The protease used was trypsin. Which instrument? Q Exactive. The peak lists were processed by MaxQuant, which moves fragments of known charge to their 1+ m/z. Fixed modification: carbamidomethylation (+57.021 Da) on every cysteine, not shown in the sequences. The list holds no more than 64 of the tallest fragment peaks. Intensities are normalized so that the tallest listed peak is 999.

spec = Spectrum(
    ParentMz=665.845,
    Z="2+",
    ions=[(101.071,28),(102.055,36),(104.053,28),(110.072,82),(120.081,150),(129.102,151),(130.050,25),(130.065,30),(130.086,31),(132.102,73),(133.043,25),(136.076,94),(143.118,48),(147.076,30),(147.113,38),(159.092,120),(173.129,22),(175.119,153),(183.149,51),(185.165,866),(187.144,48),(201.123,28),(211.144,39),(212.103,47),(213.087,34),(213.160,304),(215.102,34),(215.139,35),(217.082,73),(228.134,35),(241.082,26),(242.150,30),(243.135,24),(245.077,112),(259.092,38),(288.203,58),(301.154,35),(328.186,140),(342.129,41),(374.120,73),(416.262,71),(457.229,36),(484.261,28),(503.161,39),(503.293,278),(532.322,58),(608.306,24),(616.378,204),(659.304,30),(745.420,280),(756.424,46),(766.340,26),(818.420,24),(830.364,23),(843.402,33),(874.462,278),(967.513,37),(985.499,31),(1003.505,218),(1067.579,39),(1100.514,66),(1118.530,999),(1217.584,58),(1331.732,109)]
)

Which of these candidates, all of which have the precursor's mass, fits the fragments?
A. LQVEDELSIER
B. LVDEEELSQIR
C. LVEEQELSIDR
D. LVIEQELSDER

Answer B: LVDEEELSQIR. Matched b and y fragment ions: 3 for A, 12 for B, 4 for C and 4 for D.

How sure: 0.99
Peak assignments:
  101.071 imm(Q)
  102.055 imm(E)
  173.129 int(LS-CO)
  175.119 y1
  185.165 a2
  201.123 int(LS)
  213.160 b2
  215.102 int(VD)
  215.139 int(EL-CO)
  217.082 int(DE-CO)
  241.082 int(EE-H2O)
  242.150 int(QI)
  243.135 int(EL)
  245.077 int(DE)
  259.092 int(EE)
  288.203 y2
  328.186 b3
  374.120 int(DEE)
  416.262 y3
  457.229 b4
  503.161 int(DEEE)
  503.293 y4
  616.378 y5
  745.420 y6
  874.462 y7
  985.499 y8-H2O
  1003.505 y8
  1100.514 y9-H2O
  1118.530 y9